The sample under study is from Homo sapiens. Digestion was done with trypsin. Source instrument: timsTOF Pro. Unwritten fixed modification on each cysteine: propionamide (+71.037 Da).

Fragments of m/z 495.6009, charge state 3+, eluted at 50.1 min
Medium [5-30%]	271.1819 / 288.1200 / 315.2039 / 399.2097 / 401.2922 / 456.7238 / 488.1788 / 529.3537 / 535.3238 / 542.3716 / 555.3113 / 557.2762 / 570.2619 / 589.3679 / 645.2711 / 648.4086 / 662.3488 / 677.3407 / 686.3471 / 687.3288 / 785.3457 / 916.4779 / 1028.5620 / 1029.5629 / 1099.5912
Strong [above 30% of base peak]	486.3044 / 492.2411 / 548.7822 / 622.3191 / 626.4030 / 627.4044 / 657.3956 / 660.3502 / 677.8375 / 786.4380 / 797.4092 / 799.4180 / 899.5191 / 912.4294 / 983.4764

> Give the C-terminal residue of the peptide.
R (arginine).

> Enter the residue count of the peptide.
12 residues long.

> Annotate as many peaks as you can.
486.30 y4, 660.35 y5, 797.41 y6, 399.21 y6++, 912.43 y7, 456.72 y7++, 983.48 y8, 492.24 y8++, 548.78 y9++, 622.32 y10++, 686.35 y11++, 677.34 y11-H2O++, 677.84 y11-NH3++

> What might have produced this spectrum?
LQFIADHCPTLR
Estimated confidence: 90%
Probable co-eluting peptide: WLSAEIEDVKPAK/3 at m/z 495.94, with 315.20 y3, 657.40 y6, 786.44 y7, 899.52 y8, 1028.56 y9